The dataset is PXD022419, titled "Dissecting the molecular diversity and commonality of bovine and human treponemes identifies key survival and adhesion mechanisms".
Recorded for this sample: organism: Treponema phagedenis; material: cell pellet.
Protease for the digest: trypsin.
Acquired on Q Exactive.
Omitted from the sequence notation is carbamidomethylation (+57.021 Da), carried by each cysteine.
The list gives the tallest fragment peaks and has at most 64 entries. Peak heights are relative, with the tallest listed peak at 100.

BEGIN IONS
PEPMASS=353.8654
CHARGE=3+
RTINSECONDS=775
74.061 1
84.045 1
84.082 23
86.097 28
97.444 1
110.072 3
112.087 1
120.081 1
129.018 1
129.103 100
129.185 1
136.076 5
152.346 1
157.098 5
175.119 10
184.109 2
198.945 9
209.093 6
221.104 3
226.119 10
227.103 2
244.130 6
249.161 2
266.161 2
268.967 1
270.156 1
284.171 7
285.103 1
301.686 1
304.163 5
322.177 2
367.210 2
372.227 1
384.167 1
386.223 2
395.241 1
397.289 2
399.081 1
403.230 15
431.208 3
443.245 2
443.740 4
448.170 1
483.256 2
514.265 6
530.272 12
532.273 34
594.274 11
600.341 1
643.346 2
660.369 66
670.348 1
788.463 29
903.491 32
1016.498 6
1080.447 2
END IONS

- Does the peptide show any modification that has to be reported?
  No modifications to list.

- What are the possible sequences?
  GVDKKEVER
Posterior probability: 99%
Next best: n/a

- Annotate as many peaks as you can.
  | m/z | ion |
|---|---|
| 84.05 | imm(E-H2O) |
| 84.08 | imm(K-NH3) |
| 112.09 | imm(R-NH3) |
| 129.10 | a2+ |
| 157.10 | b2+ |
| 175.12 | y1+ |
| 244.13 | a3+ |
| 304.16 | y2+ |
| 322.18 | y5-NH3++ |
| 372.23 | internal-DKK |
| 386.22 | y6-NH3++ |
| 403.23 | y3+ |
| 443.74 | y7-NH3++ |
| 514.27 | y4-H2O+ |
| 532.27 | y4+ |
| 643.35 | y5-NH3+ |
| 660.37 | y5+ |
| 788.46 | y6+ |
| 903.49 | y7+ |

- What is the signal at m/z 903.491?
  It is y7+ at m/z 903.491: the last 7 residues (DKKEVER), charge 1+.